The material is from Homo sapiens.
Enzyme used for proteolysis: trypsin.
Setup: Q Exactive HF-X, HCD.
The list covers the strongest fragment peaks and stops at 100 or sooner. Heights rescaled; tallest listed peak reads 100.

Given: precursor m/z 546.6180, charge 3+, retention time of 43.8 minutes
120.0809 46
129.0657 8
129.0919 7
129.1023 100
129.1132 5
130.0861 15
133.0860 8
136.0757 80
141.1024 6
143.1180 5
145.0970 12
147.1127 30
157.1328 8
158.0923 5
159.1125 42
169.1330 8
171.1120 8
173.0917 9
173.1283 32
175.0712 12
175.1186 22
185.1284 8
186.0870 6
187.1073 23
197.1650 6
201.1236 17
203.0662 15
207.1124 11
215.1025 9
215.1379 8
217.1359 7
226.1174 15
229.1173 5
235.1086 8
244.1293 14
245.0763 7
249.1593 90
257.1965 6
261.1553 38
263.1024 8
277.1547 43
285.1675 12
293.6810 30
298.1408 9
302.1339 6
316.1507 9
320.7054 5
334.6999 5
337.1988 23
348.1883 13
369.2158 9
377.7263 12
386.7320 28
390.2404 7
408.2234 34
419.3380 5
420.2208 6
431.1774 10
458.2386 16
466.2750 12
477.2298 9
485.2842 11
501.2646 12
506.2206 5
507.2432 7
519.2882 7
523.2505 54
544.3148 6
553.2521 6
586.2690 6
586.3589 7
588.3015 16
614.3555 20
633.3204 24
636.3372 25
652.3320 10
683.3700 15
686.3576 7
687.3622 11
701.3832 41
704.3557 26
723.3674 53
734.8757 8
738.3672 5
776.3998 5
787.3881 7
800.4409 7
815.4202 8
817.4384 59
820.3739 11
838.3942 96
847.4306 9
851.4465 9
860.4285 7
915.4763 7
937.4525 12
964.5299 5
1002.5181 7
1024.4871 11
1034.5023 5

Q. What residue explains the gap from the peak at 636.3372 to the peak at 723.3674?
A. The interval measures 87.0302 and matches serine (S), residue mass 87.0320.

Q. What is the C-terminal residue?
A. Lysine, i.e. K.

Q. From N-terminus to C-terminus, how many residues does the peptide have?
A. 14 residues.

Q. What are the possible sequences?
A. KKDEISVDSLDFNK
Chance of being right: 0.99

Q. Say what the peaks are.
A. {"F immonium": 120.0809, "b2(2+)": 129.1023, "y1-17": 130.0861, "y1": 147.1127, "y2-17": 244.1293, "b2": 257.1965, "y2": 261.1553, "int DSL-18": 298.1408, "int SVD": 302.1339, "int DSL": 316.1507, "y3": 408.2234, "int DSLD": 431.1774, "b8(2+)": 458.2386, "b4": 501.2646, "y4-17": 506.2206, "y4": 523.2505, "a5": 586.3589, "b5": 614.3555, "y5": 636.3372, "b6-18": 683.3700, "b6": 701.3832, "y6": 723.3674, "b7": 800.4409, "y7-18": 820.3739, "y7": 838.3942, "b8": 915.4763, "y8": 937.4525, "b9": 1002.5181, "y9": 1024.4871}

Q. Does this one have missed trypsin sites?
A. Missed after K1 and K2; count 2.

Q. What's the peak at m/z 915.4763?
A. The identity of the m/z 915.4763 peak is b8: the first 8 residues (KKDEISVD), charge 1+.

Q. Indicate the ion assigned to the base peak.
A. m/z 129.1023: b2(2+), the first 2 residues (KK), charge 2+.